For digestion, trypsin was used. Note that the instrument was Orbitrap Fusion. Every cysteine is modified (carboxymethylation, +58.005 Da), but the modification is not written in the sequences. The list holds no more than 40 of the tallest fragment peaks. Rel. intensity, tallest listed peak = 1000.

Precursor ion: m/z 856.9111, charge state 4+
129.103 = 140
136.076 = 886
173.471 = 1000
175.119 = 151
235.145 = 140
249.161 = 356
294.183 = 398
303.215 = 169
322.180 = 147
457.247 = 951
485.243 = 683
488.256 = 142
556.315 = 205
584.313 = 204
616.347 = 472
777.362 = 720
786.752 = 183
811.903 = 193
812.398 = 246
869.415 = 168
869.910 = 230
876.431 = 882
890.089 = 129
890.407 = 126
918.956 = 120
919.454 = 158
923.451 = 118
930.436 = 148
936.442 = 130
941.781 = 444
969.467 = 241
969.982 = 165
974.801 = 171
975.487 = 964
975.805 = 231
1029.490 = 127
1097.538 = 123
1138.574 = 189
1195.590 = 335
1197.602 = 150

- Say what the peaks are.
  {"y1 +R": 175.119, "y2 +K": 303.215, "y5 +PSE": 616.347, "y6 +C": 777.362, "y7 +V": 876.431, "y8 +V": 975.487, "y8(2+)": 488.256, "y9 +Y": 1138.574, "y10 +G": 1195.590, "y14(2+)": 811.903, "y15(2+) +D": 869.415, "y16(2+) +V": 918.956, "y17(2+) +T": 969.467, "y20(2+) +ANA": 1097.538, "y26(3+)": 941.781, "y27(3+) +V": 974.801, "b18(2+)": 930.436, "b3-H2O": 322.180, "b4-H2O": 485.243, "b5-H2O": 584.313, "immonium Y": 136.076, "y14(2+) M+1": 812.398, "y15(2+) M+1": 869.910, "y16(2+) M+1": 919.454}

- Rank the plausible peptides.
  {"EPLYVGVDDDKANATVDGLEQGYVVCPSEKR": "secure, 99%"}

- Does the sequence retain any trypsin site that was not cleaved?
  It contains 2, located after K11 and K30.

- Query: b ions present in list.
  b18.